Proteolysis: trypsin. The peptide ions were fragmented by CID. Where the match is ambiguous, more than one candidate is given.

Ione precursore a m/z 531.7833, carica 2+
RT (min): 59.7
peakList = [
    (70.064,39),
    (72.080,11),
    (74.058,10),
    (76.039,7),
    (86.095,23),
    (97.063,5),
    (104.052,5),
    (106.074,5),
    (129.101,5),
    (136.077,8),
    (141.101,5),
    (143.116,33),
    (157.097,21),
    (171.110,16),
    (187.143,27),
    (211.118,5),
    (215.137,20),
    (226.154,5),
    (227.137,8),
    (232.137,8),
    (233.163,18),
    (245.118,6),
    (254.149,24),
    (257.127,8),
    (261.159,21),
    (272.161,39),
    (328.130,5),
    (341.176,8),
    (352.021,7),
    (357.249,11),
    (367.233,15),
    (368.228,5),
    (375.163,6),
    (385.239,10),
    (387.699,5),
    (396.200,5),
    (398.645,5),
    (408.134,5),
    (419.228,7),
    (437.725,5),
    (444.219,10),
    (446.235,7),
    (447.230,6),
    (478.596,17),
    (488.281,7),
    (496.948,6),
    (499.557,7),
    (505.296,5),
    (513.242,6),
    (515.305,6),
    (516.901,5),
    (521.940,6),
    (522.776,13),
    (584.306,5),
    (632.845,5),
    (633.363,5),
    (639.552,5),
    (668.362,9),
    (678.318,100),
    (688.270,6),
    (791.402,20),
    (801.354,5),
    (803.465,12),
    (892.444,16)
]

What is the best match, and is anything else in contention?
GITIFSPDGR - 99%

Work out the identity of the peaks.
678.318 = y6 | 272.161 = b3 | 70.064 = immonium P | 143.116 = a2 | 187.143 = internal IT-CO | 254.149 = b3-H2O | 86.095 = immonium L/I | 261.159 = internal IF | 215.137 = internal IT | 791.402 = y7 | 233.163 = internal IF-CO | 892.444 = y8 | 171.110 = b2 | 367.233 = b4-H2O | 522.776 = p-H2O²⁺ | 357.249 = a4 | 444.219 = y4 | 74.058 = immonium T | 385.239 = b4 | 232.137 = y2 | 257.127 = y5-H2O²⁺ | 513.242 = y5-H2O | 387.699 = y7-NH3²⁺ | 437.725 = y8-H2O²⁺ | 396.200 = y7²⁺

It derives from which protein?
Proteasome subunit alpha (psmA, I3R3K5), residues 13 to 22.

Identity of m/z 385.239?
That peak, m/z 385.239, is b4: the first 4 residues (GITI), charge 1+.

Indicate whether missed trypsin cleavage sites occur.
There are none.